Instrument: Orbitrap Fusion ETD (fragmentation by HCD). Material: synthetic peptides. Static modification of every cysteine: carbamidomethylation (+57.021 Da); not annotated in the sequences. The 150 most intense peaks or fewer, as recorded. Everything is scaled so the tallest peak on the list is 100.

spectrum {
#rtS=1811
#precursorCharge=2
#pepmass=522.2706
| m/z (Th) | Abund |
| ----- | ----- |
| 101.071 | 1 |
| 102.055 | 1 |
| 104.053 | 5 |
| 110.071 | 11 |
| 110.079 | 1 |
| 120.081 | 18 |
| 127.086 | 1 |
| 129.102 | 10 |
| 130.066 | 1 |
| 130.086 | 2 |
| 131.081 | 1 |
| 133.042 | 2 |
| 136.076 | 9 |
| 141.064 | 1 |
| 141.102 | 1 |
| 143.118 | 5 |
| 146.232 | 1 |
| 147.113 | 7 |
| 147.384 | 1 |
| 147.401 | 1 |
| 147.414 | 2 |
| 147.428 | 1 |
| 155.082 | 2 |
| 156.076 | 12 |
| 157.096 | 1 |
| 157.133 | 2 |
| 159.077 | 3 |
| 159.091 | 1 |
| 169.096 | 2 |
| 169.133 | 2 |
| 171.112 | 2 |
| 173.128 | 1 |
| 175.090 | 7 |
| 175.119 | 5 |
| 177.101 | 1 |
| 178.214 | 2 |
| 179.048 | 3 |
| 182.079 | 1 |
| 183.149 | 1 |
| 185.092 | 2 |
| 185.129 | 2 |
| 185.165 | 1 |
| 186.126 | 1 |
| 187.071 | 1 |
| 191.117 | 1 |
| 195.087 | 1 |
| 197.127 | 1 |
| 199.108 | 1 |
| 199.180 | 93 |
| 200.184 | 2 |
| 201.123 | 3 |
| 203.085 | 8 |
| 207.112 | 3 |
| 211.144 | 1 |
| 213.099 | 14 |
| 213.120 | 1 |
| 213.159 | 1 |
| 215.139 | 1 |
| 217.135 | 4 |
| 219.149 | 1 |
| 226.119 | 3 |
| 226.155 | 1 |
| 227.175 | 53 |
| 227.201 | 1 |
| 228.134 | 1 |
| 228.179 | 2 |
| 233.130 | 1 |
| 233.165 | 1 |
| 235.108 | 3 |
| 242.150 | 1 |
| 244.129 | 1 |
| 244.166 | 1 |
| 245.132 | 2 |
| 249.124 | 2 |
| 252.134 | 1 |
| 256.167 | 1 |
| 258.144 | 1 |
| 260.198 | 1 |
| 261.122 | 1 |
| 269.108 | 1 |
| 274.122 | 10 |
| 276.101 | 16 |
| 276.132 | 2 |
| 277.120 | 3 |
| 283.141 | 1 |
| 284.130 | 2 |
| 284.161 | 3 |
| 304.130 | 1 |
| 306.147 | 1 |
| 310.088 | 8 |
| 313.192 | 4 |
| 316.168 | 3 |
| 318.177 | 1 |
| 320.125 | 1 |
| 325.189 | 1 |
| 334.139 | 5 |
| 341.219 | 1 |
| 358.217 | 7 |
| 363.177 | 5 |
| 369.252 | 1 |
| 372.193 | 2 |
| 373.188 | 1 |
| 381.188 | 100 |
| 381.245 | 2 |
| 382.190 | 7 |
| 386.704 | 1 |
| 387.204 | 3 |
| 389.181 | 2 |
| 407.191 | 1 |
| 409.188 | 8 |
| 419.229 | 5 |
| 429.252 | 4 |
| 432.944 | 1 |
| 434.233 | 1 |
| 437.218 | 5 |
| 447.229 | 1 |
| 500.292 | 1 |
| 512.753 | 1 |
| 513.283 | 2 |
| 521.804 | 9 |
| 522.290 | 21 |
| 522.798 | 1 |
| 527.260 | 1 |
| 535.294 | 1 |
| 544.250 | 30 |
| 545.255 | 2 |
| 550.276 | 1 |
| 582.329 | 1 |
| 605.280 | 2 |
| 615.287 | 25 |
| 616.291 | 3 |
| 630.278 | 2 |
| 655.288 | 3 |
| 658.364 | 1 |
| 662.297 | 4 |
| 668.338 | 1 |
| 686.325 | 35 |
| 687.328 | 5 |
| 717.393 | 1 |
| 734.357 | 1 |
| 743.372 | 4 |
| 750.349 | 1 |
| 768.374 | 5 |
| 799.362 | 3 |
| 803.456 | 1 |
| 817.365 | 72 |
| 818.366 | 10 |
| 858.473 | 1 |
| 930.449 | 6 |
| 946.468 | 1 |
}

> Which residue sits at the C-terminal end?
Residue: histidine (H).

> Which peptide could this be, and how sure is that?
IIMAAYPAGH
Match confidence: 0.99

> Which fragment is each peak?
immonium M	104.053
immonium H	110.071
immonium Y	136.076
internal-PA-CO	141.102
y1	156.076
internal-PA	169.096
internal-MA-CO	175.090
y2-H2O	195.087
a2	199.180
a2 M+1	200.184
internal-MA	203.085
internal-AY-CO	207.112
y2	213.099
internal-IM-CO	217.135
internal-PAG	226.119
b2	227.175
b2 M+1	228.179
internal-YP-CO	233.130
internal-AY	235.108
internal-IM	245.132
internal-YP	261.122
internal-MAA	274.122
internal-AAY	306.147
internal-IMA	316.168
b3	358.217
y4-H2O	363.177
y4	381.188
y4 M+1	382.190
internal-IMAA	387.204
internal-YPAG	389.181
y8²⁺	409.188
b4	429.252
b5	500.292
y5	544.250
y5 M+1	545.255
y6	615.287
y6 M+1	616.291
y7	686.325
y7 M+1	687.328
y8	817.365
y8 M+1	818.366
y9	930.449

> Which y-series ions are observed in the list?
y1, y2, y4, y5, y6, y7, y8 and y9.

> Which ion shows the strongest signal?
For m/z 381.188, the assignment is y4: the last 4 residues (PAGH), charge 1+.

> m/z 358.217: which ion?
m/z 358.217 is identified as b3, representing the first 3 residues (IIM), charge 1+.

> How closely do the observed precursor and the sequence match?
Error in ppm: -0.3 (calculated m/z 522.2708).